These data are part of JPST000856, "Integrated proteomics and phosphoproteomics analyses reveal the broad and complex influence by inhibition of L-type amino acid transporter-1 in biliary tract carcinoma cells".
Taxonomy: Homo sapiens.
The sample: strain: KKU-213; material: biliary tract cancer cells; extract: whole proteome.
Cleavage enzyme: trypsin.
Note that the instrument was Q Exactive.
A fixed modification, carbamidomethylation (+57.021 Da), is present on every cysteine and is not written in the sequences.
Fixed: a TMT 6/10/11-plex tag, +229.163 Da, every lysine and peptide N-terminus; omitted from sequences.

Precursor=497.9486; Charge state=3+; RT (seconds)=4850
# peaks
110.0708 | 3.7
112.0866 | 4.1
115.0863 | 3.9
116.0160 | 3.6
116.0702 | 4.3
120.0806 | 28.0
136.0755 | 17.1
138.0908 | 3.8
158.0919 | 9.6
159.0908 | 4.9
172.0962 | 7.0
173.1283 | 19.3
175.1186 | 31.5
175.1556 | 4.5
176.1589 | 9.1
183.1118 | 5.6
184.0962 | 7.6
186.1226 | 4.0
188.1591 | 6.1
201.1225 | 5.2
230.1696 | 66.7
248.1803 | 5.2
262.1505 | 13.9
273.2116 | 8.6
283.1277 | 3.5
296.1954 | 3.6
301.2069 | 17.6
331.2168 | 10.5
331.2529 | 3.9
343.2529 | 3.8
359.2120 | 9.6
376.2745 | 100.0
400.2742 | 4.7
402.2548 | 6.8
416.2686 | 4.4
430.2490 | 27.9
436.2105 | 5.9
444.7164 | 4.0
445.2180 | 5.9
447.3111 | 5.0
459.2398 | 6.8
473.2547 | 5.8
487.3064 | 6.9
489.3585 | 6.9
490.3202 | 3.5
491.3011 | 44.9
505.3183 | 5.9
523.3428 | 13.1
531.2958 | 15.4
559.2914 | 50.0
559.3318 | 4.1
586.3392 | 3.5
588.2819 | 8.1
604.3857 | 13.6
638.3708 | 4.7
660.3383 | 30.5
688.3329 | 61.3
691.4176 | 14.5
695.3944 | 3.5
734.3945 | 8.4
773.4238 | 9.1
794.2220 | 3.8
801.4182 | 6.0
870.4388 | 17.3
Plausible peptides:
  AEEELSIDK [almost certain]
Modifications: only the fixed ones | Chemical formula: C59[13C]8H112N12[15N]2O23 | Protein match: Eukaryotic translation initiation factor 4 gamma 3 (EIF4G3, O43432) | Protein's organism: Homo sapiens | Neutral mass: 1490.824 Da | Stretches of unproven order: none
Labelled peaks:
376.2745	y1+
491.3011	y2+
604.3857	y3+
691.4176	y4+
301.2069	b1+
430.2490	b2+
559.2914	b3+
688.3329	b4+
801.4182	b5+
870.4388	b6-H2O+
273.2116	a1+
402.2548	a2+
531.2958	a3+
660.3383	a4+
773.4238	a5+
173.1283	int LS-CO
183.1118	int LS-H2O
201.1225	int LS
230.1696	cleaved tag